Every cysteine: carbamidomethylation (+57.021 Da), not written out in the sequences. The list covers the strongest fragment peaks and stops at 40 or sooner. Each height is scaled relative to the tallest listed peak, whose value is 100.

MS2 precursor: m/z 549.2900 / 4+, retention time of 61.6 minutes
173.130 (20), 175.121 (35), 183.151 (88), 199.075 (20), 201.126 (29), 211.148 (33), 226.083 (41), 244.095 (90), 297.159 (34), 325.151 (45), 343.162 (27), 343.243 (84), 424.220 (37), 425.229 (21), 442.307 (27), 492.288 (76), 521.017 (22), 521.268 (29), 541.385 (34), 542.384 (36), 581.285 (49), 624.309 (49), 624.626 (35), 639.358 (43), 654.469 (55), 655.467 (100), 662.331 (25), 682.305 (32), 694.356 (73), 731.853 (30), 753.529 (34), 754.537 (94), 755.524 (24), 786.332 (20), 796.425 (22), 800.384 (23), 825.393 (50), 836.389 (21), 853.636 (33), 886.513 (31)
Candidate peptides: {"LPITVAHVDGQTHMLFGSDR": "90%"}
Calculated mass: 2193.1001 Da | Precursor mass error: +14.0 ppm | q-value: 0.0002 | Organism: Homo sapiens | Neutral mass: 2193.131 Da | Order taken from the database: T4-A6, D9-H13, F16-D19
Annotation: y_1 175.121; a_2 183.151; b_2 211.148; y_19^4+ 521.017; y_19^4+ isotope 521.268; y_5 581.285; y_17^3+ 624.309; y_12^2+ 682.305; y_6 694.356; y_13^2+ 731.853; y_14^2+ 800.384; y_7 825.393

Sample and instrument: Sample source (organism): Homo sapiens. Sample details: strain: HK-2; material: cells; treatment: sodium oxalate. The protease used was trypsin. Fragmentation by HCD; spectra measured on Q Exactive.